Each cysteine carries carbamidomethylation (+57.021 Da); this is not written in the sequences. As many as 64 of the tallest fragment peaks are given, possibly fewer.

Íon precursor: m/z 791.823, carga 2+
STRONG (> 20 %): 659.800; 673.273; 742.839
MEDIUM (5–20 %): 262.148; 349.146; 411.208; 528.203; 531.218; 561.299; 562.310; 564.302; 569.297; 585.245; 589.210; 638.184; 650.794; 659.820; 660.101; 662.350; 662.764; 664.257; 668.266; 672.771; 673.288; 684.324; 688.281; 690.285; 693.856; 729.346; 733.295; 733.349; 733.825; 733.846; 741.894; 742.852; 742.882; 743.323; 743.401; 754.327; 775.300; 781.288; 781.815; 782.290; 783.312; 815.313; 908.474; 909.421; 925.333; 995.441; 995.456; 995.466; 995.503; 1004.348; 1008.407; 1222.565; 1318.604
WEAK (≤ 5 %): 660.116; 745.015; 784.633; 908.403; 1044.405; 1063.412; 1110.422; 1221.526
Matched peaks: 561.299: y5; 662.350: y6; 908.403: y8; 995.441: y9; 1221.526: y11; 1318.604: y12; 659.800: y12^2+; 650.794: y12-H2O^2+; 1004.348: b9-H2O; 742.839: prec-H3PO4^2+; 783.312: prec-NH3^2+
Candidate: S[+79.9663]PPPESMDTPTSTR (fairly confident, 90%)
Modified residues: phosphorylation on S1 | Matched intensity: 30% | Species: Homo sapiens | Order not fixed by the main ion series: S1-P2, P4-E5, M7-D8, P10-R14

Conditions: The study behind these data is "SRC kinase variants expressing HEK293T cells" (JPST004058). Source species: Homo sapiens. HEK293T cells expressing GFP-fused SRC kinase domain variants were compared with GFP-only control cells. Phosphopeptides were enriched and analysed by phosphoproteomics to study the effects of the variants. Sample details: strain: HEK293T; material: cell lysate; extract: TiO2 phosphopeptide enrichment. Proteolysis was carried out with trypsin.